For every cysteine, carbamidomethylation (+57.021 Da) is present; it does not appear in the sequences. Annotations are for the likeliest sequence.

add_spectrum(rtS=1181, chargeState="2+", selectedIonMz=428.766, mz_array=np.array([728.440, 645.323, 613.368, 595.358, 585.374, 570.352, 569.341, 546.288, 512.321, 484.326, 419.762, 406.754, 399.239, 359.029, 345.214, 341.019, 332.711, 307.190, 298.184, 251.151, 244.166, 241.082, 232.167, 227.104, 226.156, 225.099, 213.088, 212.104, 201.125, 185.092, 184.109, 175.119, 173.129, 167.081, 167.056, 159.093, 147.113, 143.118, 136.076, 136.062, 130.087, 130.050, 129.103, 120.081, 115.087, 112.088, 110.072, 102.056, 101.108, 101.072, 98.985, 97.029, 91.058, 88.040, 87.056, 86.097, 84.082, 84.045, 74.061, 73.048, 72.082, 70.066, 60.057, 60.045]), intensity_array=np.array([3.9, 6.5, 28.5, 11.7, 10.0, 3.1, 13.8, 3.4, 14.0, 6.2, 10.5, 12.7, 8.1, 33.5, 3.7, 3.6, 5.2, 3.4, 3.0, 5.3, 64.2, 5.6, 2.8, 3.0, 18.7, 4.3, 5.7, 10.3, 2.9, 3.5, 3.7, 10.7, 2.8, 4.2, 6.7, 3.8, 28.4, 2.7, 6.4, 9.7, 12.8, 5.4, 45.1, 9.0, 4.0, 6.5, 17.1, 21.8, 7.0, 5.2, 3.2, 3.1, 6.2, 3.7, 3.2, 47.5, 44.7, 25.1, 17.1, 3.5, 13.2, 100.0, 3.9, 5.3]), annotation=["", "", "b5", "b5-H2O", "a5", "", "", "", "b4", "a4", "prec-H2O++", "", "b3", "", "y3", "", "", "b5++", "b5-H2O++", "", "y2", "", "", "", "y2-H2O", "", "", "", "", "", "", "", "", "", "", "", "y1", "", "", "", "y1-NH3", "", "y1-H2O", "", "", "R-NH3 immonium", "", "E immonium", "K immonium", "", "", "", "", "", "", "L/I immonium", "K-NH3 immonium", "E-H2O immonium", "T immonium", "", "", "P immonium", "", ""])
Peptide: RELITPK
Confidence in the match: very likely, 90%
Mods: none; Chemical formula: C38H69N11O11; Calculated monoisotopic mass: 855.5178 Da; Explained intensity: 67%; Backbone bonds with an ion: 4 of 6; Taxon: Homo sapiens; Stretches of unproven order: R1-L3

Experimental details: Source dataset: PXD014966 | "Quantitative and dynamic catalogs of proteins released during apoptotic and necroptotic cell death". The origin of the sample is Homo sapiens. Sample details: treatment: vehicle (DMSO); time: 7 h; method: label-free. Cleavage enzyme: trypsin. MS2 fragmentation method: HCD.